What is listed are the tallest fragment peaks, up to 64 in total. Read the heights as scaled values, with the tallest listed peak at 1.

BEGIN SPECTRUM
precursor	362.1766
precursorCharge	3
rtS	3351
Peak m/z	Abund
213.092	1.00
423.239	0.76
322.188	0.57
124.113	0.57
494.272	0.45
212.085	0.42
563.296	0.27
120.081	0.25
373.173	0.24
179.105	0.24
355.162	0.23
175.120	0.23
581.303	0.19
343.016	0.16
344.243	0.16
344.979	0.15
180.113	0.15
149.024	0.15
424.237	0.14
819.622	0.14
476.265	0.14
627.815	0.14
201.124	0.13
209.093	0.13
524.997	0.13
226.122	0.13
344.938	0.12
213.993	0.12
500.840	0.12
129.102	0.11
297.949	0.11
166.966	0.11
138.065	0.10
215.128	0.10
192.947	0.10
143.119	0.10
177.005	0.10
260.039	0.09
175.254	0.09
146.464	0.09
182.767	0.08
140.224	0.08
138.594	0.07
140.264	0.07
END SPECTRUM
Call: DKEMSATFR
Confidence: 99%
Modified residues: none
Chemical formula: C45H73N13O16S
Monoisotopic mass: 1083.5019 Da
Precursor error: +5.6 ppm
Matched intensity: 38%
Cleavages seen: 6 of 8
Source protein: Lysophosphatidic acid receptor 1 (LPAR1, Q92633)
Organism: Homo sapiens
Observed mass: 1083.508 Da
Order not fixed by the main ion series: D1-E3
Ion assignments:
175.12  y1 +R
322.19  y2 +F
423.24  y3 +T
494.27  y4 +A
581.30  y5 +S
373.17  b3 +DKE
476.27  y4-H2O
563.30  y5-H2O
226.12  b2-H2O
355.16  b3-H2O
120.08  immonium F

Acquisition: This one is from Homo sapiens. The protease here was trypsin. Precursors were fragmented using HCD.